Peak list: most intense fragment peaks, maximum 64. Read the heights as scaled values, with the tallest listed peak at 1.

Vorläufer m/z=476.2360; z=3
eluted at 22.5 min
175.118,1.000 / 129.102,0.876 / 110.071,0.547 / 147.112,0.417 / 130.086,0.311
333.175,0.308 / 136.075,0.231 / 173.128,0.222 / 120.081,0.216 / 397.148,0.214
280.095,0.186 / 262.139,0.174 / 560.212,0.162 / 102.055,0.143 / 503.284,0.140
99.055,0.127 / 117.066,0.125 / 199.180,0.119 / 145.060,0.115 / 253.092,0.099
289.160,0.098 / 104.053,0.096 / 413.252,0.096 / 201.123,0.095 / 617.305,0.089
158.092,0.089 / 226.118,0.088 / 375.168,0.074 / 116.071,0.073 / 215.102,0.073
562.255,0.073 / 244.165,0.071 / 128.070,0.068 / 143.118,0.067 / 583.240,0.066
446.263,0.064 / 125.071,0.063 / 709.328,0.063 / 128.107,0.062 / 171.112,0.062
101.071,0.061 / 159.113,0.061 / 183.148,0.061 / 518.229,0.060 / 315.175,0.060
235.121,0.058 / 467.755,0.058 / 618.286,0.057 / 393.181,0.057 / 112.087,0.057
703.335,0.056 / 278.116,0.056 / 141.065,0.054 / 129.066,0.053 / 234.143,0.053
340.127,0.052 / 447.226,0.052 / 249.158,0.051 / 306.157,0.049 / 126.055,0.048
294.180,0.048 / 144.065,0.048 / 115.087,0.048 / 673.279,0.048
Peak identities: 147.112: y1, 262.139: y2, 333.175: y3, 446.263: y4, 503.284: y5, 145.060: b2, 583.240: b6, 129.102: y1-H2O, 130.086: y1-NH3, 117.066: a2, 110.071: imm(H)
Likeliest peptide: GSSVHDINNGIADK (prob. 0.99)
Modifications: none; Theoretical neutral mass: 1425.6848 Da; Precursor mass error: +0.9 ppm; Intensity explained: 37%; Organism: Saccharomyces cerevisiae

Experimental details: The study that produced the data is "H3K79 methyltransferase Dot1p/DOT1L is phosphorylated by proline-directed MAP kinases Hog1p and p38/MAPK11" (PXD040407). The sample under study is from Saccharomyces cerevisiae. Recorded for this sample: material: purified Dot1p protein (gel band). enzyme=trypsin. For these measurements the instrument was Q Exactive HF.